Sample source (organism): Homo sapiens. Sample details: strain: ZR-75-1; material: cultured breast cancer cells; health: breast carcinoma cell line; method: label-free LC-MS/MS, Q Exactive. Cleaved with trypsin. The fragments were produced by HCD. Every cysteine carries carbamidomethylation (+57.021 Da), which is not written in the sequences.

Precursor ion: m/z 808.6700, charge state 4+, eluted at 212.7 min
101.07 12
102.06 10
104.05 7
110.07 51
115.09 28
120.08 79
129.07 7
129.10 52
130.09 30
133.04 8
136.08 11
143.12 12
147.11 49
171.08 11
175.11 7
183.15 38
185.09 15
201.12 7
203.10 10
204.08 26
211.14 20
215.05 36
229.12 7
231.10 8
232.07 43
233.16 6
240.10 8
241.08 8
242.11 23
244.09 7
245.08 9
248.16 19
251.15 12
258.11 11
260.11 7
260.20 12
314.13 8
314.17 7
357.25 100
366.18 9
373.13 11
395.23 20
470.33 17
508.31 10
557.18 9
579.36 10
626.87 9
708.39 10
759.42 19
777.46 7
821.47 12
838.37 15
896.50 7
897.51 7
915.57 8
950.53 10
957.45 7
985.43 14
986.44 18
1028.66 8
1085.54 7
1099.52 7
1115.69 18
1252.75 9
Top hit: ACTTEEDQEKLMQITSLHSLNAFLLPIK as its M+1 isotope (90%)
Mods: only the fixed ones
Explained intensity: 66%
Bonds covered: 10 of 27
Protein: GMP synthase [glutamine-hydrolyzing] (GMPS, P49915)
Protein positions: 488-515
Protein's organism: Homo sapiens
Observed mass: 3230.651 Da (M+1 peak)
Stretches of unproven order: A1-C2, T3-I14, T15-L17, N21-L24
Explained peaks: 101.07 imm Q; 102.06 imm E; 104.05 imm M; 110.07 imm H; 120.08 imm F; 129.10 y1-H2O; 130.09 y1-NH3; 133.04 imm C(cam); 147.11 y1; 175.11 int. TT-CO; 183.15 int. LP-CO; 185.09 int. TT-H2O; 201.12 int. SL; 203.10 int. TT; 204.08 a2; 211.14 int. LP; 231.10 int. TE; 232.07 b2; 240.10 int. QE-H2O; 244.09 int. DQ; 245.08 int. ED; 251.15 int. LH; 258.11 int. QE; 260.11 int. MQ; 260.20 y2; 357.25 y3; 373.13 int. EDQ; 470.33 y4; 626.87 y11^2+; 777.46 y14^2+; 915.57 y8; 1028.66 y9; 1115.69 y10; 1252.75 y11